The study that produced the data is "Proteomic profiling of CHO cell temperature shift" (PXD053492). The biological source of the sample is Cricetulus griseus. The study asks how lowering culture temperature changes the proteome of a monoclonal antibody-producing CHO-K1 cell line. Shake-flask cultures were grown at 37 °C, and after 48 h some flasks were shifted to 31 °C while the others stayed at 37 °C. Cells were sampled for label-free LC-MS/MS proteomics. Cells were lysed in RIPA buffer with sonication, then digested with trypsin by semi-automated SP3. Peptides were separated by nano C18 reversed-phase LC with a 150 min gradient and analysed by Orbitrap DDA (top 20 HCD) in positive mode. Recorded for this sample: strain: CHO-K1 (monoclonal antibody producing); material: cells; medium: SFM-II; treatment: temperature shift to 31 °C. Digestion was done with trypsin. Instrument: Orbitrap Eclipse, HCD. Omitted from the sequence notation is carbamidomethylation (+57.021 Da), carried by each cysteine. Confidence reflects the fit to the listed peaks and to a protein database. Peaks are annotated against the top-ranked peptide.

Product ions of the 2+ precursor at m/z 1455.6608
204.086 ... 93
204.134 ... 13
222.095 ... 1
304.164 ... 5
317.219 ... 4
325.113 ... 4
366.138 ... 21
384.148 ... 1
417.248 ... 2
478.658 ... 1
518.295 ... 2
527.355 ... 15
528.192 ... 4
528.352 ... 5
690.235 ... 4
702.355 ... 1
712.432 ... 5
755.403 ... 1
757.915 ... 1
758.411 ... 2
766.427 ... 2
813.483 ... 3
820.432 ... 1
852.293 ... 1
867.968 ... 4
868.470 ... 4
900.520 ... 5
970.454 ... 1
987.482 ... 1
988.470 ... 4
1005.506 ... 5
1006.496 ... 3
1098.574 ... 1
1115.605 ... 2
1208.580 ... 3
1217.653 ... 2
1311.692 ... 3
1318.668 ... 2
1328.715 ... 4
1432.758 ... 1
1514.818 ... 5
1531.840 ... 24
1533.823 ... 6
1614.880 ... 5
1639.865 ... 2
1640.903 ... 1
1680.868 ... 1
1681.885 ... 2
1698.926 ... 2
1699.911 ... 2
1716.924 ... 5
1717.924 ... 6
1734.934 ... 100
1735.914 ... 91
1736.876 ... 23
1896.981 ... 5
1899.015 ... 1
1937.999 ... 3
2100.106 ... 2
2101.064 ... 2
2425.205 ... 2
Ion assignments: Y1 1734.934, ox HexNAc 204.086, Y0 1531.840, ox HexHexNAc 366.138, y5 527.355, y2 204.134, b10 1005.506, y7 712.432, b3 304.164, y9 900.520, ox Hex2HexNAc 528.192, b13 1328.715, Y1^2 13C 868.470, b10-17 988.470, y3 317.219, Y1^2 867.968, Y2 1937.999, y8 813.483, b13-17 1311.692, Y0^2 766.427, y11 1115.605, b5 518.295, b4 417.248, b8 820.432, b7-17 702.355, y11-17 1098.574, b10-18 987.482
Candidate: GVFITN(HexNAc2Hex6)STGQPLIGK
Estimated confidence: 90%
Modifications: an N-glycan of composition HexNAc2Hex6 on N6
Molecular formula: C121H200N20O61
Cleavages seen: 9 of 14
Observed mass: 2909.307 Da